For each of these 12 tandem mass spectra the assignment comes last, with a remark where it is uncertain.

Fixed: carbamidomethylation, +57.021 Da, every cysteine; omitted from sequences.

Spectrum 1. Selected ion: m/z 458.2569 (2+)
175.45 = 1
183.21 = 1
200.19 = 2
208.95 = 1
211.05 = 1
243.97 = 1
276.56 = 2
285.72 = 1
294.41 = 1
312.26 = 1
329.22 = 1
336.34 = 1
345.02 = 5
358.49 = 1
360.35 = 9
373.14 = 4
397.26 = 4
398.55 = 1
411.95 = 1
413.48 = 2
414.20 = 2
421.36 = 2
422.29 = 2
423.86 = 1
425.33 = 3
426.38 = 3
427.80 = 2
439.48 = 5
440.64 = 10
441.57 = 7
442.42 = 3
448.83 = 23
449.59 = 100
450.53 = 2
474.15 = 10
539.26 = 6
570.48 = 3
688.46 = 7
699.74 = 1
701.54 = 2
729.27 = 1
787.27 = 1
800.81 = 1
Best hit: QVTLNGQR (fairly high, 90%)
Molecular formula: C37H66N14O13 | Error: +6.4 ppm | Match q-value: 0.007
Peak annotations:
175.45 = 1 = unassigned
183.21 = 1 = unassigned
200.19 = 2 = unassigned
208.95 = 1 = unassigned
211.05 = 1 = unassigned
243.97 = 1 = unassigned
276.56 = 2 = unassigned
285.72 = 1 = unassigned
294.41 = 1 = unassigned
312.26 = 1 = unassigned
329.22 = 1 = unassigned
336.34 = 1 = unassigned
345.02 = 5 = y6^2+
358.49 = 1 = unassigned
360.35 = 9 = y3
373.14 = 4 = unassigned
397.26 = 4 = unassigned
398.55 = 1 = unassigned
411.95 = 1 = unassigned
413.48 = 2 = unassigned
414.20 = 2 = unassigned
421.36 = 2 = unassigned
422.29 = 2 = unassigned
423.86 = 1 = unassigned
425.33 = 3 = b4-NH3
426.38 = 3 = unassigned
427.80 = 2 = unassigned
439.48 = 5 = unassigned
440.64 = 10 = unassigned
441.57 = 7 = unassigned
442.42 = 3 = unassigned
448.83 = 23 = unassigned
449.59 = 100 = precursor-H2O^2+
450.53 = 2 = unassigned
474.15 = 10 = y4
539.26 = 6 = b5-NH3
570.48 = 3 = y5-NH3
688.46 = 7 = y6
699.74 = 1 = unassigned
701.54 = 2 = unassigned
729.27 = 1 = unassigned
787.27 = 1 = unassigned
800.81 = 1 = unassigned

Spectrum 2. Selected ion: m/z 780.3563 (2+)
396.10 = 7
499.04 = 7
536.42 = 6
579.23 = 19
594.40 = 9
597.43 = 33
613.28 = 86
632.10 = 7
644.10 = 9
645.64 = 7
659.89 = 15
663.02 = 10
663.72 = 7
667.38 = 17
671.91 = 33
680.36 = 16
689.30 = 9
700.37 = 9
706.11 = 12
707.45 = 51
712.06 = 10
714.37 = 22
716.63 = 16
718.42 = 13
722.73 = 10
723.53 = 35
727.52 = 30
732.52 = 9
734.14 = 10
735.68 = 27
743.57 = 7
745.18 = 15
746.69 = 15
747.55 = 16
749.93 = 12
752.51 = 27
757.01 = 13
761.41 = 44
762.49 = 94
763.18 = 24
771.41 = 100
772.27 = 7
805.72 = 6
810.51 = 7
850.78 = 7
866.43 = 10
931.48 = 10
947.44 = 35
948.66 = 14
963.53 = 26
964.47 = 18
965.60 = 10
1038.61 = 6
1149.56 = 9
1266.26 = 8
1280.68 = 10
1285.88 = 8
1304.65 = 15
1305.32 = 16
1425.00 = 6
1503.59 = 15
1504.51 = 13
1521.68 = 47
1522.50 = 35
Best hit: not identified

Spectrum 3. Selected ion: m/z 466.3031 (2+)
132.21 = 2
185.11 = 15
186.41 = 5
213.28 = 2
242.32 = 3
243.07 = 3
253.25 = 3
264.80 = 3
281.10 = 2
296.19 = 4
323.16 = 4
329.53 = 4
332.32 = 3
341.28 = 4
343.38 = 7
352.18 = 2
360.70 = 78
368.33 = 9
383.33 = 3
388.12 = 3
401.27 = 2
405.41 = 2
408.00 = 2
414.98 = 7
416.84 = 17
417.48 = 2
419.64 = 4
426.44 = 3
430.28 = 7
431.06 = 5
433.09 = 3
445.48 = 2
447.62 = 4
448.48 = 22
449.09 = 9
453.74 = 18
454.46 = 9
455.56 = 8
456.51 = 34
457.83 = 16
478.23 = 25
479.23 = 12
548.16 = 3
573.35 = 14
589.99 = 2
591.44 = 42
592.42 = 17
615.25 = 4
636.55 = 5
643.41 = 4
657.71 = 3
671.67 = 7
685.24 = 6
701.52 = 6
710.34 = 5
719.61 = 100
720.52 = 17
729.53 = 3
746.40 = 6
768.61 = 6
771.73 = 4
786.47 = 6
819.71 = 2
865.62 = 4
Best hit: unidentified

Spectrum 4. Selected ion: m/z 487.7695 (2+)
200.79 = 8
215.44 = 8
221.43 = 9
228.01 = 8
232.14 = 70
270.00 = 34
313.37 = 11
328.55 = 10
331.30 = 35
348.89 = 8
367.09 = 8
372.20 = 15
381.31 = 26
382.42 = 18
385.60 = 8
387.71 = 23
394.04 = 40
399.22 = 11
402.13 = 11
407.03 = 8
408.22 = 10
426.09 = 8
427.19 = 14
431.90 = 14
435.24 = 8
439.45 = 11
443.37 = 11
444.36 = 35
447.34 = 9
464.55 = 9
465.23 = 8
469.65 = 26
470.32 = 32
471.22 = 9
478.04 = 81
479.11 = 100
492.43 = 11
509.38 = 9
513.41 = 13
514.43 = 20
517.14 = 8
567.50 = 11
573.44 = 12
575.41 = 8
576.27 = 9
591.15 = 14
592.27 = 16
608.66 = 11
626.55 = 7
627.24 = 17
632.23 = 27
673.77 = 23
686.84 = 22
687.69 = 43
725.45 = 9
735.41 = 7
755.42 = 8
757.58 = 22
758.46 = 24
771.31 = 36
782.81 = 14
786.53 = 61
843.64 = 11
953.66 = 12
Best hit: STVNELVGR (high, 98%)
Molecular formula: C40H71N13O15 | Error: +5.3 ppm | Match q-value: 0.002
Peak annotations:
200.79 = 8 = unassigned
215.44 = 8 = unassigned
221.43 = 9 = unassigned
228.01 = 8 = unassigned
232.14 = 70 = y2
270.00 = 34 = unassigned
313.37 = 11 = unassigned
328.55 = 10 = unassigned
331.30 = 35 = y3
348.89 = 8 = unassigned
367.09 = 8 = unassigned
372.20 = 15 = unassigned
381.31 = 26 = unassigned
382.42 = 18 = unassigned
385.60 = 8 = unassigned
387.71 = 23 = unassigned
394.04 = 40 = y7^2+
399.22 = 11 = unassigned
402.13 = 11 = unassigned
407.03 = 8 = unassigned
408.22 = 10 = unassigned
426.09 = 8 = unassigned
427.19 = 14 = unassigned
431.90 = 14 = unassigned
435.24 = 8 = unassigned
439.45 = 11 = unassigned
443.37 = 11 = unassigned
444.36 = 35 = y4
447.34 = 9 = unassigned
464.55 = 9 = unassigned
465.23 = 8 = unassigned
469.65 = 26 = unassigned
470.32 = 32 = unassigned
471.22 = 9 = unassigned
478.04 = 81 = unassigned
479.11 = 100 = precursor-H2O^2+
492.43 = 11 = unassigned
509.38 = 9 = unassigned
513.41 = 13 = unassigned
514.43 = 20 = unassigned
517.14 = 8 = unassigned
567.50 = 11 = unassigned
573.44 = 12 = y5
575.41 = 8 = unassigned
576.27 = 9 = unassigned
591.15 = 14 = unassigned
592.27 = 16 = unassigned
608.66 = 11 = unassigned
626.55 = 7 = b6-H2O
627.24 = 17 = unassigned
632.23 = 27 = unassigned
673.77 = 23 = unassigned
686.84 = 22 = unassigned
687.69 = 43 = unassigned
725.45 = 9 = b7-H2O
735.41 = 7 = unassigned
755.42 = 8 = unassigned
757.58 = 22 = unassigned
758.46 = 24 = unassigned
771.31 = 36 = unassigned
782.81 = 14 = unassigned
786.53 = 61 = y7
843.64 = 11 = unassigned
953.66 = 12 = unassigned

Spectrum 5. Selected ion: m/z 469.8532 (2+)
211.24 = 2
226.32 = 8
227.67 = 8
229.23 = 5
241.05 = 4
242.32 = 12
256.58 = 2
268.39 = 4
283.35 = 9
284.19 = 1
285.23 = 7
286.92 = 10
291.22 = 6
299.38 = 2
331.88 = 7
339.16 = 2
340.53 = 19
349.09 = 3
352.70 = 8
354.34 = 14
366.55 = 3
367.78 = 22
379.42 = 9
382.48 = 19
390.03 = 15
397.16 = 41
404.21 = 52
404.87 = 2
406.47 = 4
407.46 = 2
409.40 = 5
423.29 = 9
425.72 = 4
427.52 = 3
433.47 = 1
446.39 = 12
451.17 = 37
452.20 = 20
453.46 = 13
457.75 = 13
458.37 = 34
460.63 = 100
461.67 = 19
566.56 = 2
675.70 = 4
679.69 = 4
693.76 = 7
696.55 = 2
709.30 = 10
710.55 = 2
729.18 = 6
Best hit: unknown

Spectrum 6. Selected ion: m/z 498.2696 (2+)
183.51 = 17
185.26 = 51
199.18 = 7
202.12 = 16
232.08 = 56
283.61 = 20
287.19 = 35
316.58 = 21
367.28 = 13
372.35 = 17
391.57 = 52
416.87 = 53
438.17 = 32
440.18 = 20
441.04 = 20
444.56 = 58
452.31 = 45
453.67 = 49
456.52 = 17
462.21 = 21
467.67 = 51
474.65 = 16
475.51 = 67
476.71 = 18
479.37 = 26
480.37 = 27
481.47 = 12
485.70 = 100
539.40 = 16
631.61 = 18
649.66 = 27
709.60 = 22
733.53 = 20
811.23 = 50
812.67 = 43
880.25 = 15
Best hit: unidentified

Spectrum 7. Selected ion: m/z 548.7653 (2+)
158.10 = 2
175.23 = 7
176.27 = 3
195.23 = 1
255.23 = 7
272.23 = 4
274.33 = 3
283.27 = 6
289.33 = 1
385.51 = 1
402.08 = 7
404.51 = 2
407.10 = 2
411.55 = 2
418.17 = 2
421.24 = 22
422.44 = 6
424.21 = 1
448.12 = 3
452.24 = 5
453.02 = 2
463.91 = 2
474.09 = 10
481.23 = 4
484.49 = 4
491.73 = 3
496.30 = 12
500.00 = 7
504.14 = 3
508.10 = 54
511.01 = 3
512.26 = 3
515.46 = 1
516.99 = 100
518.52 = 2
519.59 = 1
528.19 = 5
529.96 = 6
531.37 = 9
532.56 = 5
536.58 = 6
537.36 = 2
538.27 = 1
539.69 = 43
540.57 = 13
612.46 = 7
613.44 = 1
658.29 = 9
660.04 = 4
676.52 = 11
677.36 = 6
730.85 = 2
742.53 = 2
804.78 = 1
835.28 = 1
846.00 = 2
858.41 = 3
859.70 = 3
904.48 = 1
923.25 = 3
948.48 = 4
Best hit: no confident match

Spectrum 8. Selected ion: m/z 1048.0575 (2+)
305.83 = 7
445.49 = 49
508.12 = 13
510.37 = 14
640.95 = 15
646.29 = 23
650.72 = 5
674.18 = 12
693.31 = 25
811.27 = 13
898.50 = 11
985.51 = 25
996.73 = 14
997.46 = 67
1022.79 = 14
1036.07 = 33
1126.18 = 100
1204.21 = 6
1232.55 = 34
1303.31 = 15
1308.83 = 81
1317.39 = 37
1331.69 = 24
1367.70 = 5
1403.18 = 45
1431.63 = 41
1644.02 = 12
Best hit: unassigned

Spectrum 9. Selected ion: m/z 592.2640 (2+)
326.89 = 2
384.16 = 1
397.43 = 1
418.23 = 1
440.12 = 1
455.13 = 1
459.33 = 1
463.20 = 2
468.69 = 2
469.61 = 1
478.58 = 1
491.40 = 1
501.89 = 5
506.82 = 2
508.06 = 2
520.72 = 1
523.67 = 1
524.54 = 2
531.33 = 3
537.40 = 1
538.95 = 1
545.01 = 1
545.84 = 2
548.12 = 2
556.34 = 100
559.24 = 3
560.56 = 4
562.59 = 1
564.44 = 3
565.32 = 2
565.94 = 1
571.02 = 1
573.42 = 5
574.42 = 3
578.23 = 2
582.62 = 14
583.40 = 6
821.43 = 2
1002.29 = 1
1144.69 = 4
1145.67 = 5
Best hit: not identified

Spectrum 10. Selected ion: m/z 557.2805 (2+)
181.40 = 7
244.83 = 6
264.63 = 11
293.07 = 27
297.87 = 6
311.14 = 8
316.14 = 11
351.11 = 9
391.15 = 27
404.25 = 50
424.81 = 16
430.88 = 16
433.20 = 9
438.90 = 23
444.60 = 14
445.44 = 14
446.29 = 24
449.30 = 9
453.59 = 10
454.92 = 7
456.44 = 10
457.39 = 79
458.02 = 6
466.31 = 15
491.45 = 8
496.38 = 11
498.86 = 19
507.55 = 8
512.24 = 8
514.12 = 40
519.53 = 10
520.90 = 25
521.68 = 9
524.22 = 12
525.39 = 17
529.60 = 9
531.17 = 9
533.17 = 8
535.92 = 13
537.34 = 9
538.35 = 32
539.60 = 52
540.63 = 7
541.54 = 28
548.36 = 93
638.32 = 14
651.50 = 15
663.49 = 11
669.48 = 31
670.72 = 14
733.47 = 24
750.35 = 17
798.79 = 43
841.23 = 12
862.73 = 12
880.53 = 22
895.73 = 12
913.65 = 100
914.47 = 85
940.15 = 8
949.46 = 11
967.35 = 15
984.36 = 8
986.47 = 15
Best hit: SIDEQHGISK (high, 99%)
Molecular formula: C46H76N14O18 | Error: +0.2 ppm | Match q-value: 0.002
Peak annotations:
181.40 = 7 = unassigned
244.83 = 6 = unassigned
264.63 = 11 = unassigned
293.07 = 27 = unassigned
297.87 = 6 = unassigned
311.14 = 8 = unassigned
316.14 = 11 = b3
351.11 = 9 = unassigned
391.15 = 27 = unassigned
404.25 = 50 = y4
424.81 = 16 = unassigned
430.88 = 16 = unassigned
433.20 = 9 = unassigned
438.90 = 23 = unassigned
444.60 = 14 = unassigned
445.44 = 14 = b4
446.29 = 24 = unassigned
449.30 = 9 = unassigned
453.59 = 10 = unassigned
454.92 = 7 = unassigned
456.44 = 10 = unassigned
457.39 = 79 = y8^2+
458.02 = 6 = unassigned
466.31 = 15 = unassigned
491.45 = 8 = unassigned
496.38 = 11 = unassigned
498.86 = 19 = unassigned
507.55 = 8 = unassigned
512.24 = 8 = unassigned
514.12 = 40 = y9^2+
519.53 = 10 = unassigned
520.90 = 25 = unassigned
521.68 = 9 = unassigned
524.22 = 12 = unassigned
525.39 = 17 = unassigned
529.60 = 9 = unassigned
531.17 = 9 = unassigned
533.17 = 8 = unassigned
535.92 = 13 = unassigned
537.34 = 9 = unassigned
538.35 = 32 = unassigned
539.60 = 52 = unassigned
540.63 = 7 = unassigned
541.54 = 28 = y5
548.36 = 93 = precursor-H2O^2+
638.32 = 14 = unassigned
651.50 = 15 = y6-H2O
663.49 = 11 = unassigned
669.48 = 31 = y6
670.72 = 14 = unassigned
733.47 = 24 = unassigned
750.35 = 17 = b7-NH3
798.79 = 43 = y7
841.23 = 12 = unassigned
862.73 = 12 = unassigned
880.53 = 22 = b8
895.73 = 12 = unassigned
913.65 = 100 = y8
914.47 = 85 = unassigned
940.15 = 8 = unassigned
949.46 = 11 = b9-H2O
967.35 = 15 = b9
984.36 = 8 = unassigned
986.47 = 15 = unassigned

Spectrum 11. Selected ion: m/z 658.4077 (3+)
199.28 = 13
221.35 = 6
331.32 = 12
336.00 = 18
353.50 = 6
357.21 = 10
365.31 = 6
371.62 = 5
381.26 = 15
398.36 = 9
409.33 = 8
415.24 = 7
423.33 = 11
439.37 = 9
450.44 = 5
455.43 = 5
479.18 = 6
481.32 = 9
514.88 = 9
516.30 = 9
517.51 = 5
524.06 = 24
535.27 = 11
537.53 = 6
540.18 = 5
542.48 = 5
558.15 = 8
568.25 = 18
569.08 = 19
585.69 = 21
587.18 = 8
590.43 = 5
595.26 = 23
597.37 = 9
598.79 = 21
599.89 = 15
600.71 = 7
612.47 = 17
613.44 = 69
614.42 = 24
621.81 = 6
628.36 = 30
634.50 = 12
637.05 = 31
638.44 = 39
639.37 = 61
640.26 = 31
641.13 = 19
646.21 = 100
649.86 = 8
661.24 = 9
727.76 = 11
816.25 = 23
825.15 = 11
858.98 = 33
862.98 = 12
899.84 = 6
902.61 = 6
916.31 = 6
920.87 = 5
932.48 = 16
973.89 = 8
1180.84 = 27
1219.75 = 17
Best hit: unidentified

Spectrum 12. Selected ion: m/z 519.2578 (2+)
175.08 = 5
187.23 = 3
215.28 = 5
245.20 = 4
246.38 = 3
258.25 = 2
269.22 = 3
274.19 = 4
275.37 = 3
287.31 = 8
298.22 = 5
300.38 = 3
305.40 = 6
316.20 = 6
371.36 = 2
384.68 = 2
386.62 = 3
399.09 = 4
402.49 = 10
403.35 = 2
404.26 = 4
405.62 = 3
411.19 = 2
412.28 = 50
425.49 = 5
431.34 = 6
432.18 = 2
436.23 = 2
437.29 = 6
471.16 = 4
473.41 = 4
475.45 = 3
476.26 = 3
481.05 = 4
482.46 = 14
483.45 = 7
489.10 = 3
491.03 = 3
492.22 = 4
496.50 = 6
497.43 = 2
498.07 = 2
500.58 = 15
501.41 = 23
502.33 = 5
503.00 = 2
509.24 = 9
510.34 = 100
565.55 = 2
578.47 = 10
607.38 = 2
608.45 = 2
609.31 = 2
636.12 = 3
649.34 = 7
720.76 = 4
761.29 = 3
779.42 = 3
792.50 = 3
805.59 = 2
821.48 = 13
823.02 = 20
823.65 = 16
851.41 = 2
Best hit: no confident match

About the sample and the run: Sample organism: Serendipita vermifera MAFF 305830. The enzyme used for digestion was trypsin. Fragment tolerance: 0.5 m/z.